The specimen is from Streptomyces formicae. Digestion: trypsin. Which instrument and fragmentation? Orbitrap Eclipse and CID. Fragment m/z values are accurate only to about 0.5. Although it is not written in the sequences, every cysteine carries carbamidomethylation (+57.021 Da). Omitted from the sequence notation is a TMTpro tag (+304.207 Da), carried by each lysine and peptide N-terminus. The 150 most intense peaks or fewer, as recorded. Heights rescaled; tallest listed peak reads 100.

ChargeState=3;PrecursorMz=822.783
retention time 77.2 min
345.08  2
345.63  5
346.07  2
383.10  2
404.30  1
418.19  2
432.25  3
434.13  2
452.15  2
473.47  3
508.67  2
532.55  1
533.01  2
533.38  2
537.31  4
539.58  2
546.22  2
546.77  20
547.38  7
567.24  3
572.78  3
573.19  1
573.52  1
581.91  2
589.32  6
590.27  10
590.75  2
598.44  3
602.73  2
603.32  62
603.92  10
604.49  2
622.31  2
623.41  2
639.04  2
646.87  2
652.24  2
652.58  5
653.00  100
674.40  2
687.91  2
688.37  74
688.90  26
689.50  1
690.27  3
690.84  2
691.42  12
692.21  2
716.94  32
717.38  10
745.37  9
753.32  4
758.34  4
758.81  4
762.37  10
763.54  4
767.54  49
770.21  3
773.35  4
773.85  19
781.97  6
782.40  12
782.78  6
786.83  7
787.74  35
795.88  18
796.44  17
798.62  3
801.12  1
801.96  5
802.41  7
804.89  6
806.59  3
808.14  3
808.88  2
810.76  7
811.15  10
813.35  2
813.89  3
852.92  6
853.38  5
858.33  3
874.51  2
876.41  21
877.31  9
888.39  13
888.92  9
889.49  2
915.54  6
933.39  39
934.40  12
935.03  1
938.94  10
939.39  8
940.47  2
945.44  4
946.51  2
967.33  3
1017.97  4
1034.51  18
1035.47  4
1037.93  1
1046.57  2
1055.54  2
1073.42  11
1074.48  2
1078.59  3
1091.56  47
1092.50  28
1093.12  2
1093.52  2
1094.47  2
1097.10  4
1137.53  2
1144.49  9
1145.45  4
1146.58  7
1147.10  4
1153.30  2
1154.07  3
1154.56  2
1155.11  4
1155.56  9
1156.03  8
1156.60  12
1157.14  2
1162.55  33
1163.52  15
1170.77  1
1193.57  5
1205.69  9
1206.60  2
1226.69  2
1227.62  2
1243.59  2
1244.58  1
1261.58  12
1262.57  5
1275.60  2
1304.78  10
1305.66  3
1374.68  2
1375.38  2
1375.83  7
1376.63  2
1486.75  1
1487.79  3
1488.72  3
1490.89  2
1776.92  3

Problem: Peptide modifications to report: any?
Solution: The answer is no.

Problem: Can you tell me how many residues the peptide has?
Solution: It has 24 residues.

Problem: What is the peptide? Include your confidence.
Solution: GRGDALAFLVAGTGGGATGTGTVR
Assignment confidence: firm

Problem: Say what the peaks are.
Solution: 653.00 = b10 2+ | 603.32 = b9 2+ | 767.54 = b13 2+ | 1091.56 = y13 | 933.39 = y11 | 1162.55 = y14 | 716.94 = b12 2+ | 688.90 = b11 2+ | 876.41 = y10 | 546.77 = b8 2+ or y13 2+ | 795.88 = b14 2+ | 1034.51 = y12 | 1163.52 = y14 isotope | 888.39 = b17 2+ | 691.42 = y7 | 1261.58 = y15 | 934.40 = y11 isotope | 938.94 = b18 2+ | 590.27 = y6 | 1304.78 = b10 | 762.37 = y8 | 1205.69 = b9 | 877.31 = y10 isotope | 1144.49 = y14-H2O | 745.37 = y8-NH3 | 547.38 = a3 | 802.41 = y9-NH3 | 1146.58 = b23 2+ | 1375.83 = b11 | 852.92 = b16 2+ | 1262.57 = y15 isotope | 1017.97 = b20 2+ | 1097.10 = b22 2+ | 763.54 = y8 isotope | 1035.47 = y12 isotope | 945.44 = b7 | 1145.45 = y14-H2O isotope | 690.27 = b4 | 432.25 = y4 | 1305.66 = b10 isotope | 1776.92 = y20 | 1243.59 = y15-H2O | 581.91 = y14 2+ | 687.91 = y16 2+ | 1206.60 = b9 isotope | 1374.68 = y16 | 1376.63 = b11 isotope | 874.51 = b6 | 946.51 = b7 isotope | 1244.58 = y15-H2O isotope

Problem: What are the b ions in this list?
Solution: b4, b6, b7, b9, b10, b11, b12, b13, b14, b16, b17, b18, b20, b22 and b23.